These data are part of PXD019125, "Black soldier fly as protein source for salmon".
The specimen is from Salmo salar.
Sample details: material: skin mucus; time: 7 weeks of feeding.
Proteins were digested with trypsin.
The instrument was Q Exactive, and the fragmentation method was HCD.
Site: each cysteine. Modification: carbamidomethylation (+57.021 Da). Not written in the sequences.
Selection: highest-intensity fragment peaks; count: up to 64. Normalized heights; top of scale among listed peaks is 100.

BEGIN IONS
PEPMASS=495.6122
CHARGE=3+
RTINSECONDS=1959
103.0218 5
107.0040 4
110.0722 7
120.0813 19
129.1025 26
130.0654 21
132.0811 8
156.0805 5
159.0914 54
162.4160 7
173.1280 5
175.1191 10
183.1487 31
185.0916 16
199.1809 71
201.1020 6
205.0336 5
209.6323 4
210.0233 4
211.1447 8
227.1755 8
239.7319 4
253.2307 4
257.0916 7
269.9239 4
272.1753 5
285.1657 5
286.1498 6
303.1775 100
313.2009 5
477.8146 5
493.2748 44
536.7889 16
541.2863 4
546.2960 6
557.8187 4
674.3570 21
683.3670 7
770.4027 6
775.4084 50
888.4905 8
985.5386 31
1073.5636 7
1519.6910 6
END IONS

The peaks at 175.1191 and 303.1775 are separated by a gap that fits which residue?
The observed gap, 128.0584, agrees with the residue mass of glutamine (Q), 128.0586.

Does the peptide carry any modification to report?
No, there is none to report.

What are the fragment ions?
imm. W	159.09
y1	175.12
int PI-CO	183.15
int SP	185.09
a2	199.18
int PI	211.14
b2	227.18
y2-H2O	285.17
y2-NH3	286.15
y2	303.18
y8^2+	493.27
y9^2+	536.79
y4	546.30
y5	674.36
y6	775.41
y7	888.49
y8	985.54

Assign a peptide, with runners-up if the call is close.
{"LLWSPITQKDQR": "99%"}

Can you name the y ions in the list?
y1, y2, y4, y5, y6, y7, y8 and y9.

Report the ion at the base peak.
You are looking at y2 at m/z 303.1775, which corresponds to the last 2 residues (QR), charge 1+.